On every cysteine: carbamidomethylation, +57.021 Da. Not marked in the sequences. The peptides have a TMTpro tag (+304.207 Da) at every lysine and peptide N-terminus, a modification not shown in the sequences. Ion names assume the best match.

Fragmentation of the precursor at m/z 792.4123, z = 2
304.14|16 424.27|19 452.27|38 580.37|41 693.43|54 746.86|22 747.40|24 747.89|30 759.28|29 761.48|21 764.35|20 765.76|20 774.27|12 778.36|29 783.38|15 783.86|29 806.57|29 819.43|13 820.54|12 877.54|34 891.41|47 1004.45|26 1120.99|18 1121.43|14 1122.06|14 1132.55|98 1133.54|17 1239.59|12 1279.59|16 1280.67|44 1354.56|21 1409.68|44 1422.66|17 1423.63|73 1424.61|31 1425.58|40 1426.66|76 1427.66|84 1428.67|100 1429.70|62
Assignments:
  304.14 y2
  778.36 y6
  891.41 y7
  1004.45 y8
  1132.55 y10
  452.27 b1
  580.37 b3
  693.43 b4
  806.57 b5
  877.54 b6
  1280.67 b9
  1409.68 b10
  424.27 a1
  783.38 precursor-H2O(2+)
  1133.54 y10+i
Best candidate: FGAILACNEER (very strong)
Modifications: only the fixed ones
Formula: C62[13C]7H111N17[15N]2O21S
Mass error: +0.1 ppm
Measured neutral mass: 1582.810 Da
Residues whose order the peaks leave open: G2-A3, C7-E9

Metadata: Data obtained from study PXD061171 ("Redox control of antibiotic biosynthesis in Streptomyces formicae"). The sample under study is from Streptomyces formicae. The digest was prepared with trypsin. Acquired on Orbitrap Eclipse with CID. MS2 resolution: low (0.5 m/z tolerance).